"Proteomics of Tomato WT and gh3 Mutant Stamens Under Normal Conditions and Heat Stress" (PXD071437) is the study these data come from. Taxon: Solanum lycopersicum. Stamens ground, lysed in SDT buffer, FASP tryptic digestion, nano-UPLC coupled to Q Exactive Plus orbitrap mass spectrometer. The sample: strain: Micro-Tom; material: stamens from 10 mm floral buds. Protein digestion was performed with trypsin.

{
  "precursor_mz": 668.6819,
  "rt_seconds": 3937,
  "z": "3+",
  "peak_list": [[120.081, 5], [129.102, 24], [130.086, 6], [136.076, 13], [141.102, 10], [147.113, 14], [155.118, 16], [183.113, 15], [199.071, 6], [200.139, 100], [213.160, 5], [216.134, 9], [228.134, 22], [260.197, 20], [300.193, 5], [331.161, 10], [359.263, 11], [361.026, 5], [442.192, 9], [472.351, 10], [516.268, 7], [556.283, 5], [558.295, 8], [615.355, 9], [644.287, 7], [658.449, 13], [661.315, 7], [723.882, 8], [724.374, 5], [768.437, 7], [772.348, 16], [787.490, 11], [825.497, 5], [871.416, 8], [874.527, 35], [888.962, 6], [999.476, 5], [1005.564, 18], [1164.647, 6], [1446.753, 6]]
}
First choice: NISKDPSEQMSESVLVLK
Match probability: 99%
Close rivals: none in contention
Monoisotopic mass: 2003.0245 Da
Error: -0.3 ppm
Share of listed intensity explained: 72%
Cleavages seen: 11 of 17
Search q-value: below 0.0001
Protein match: Eukaryotic translation initiation factor 3 subunit I (LOC101262979, A0A3Q7JK86)
Precursor neutral mass: 2003.024 Da
Order not shown by the fragments: N1-I2, S3-D5, P6-E8, S13-V14
Peak annotations:
m/z 129.10: y1-H2O
m/z 130.09: y1-NH3
m/z 147.11: y1
m/z 200.14: a2
m/z 213.16: int VL
m/z 216.13: int SK
m/z 228.13: b2
m/z 260.20: y2
m/z 300.19: int SVL
m/z 331.16: int SKD
m/z 359.26: y3
m/z 442.19: int PSEQ
m/z 472.35: y4
m/z 558.30: b5
m/z 658.45: y6
m/z 723.88: y13++
m/z 787.49: y7
m/z 871.42: b8
m/z 874.53: y8
m/z 888.96: y16++
m/z 999.48: b9
m/z 1005.56: y9
m/z 1446.75: y13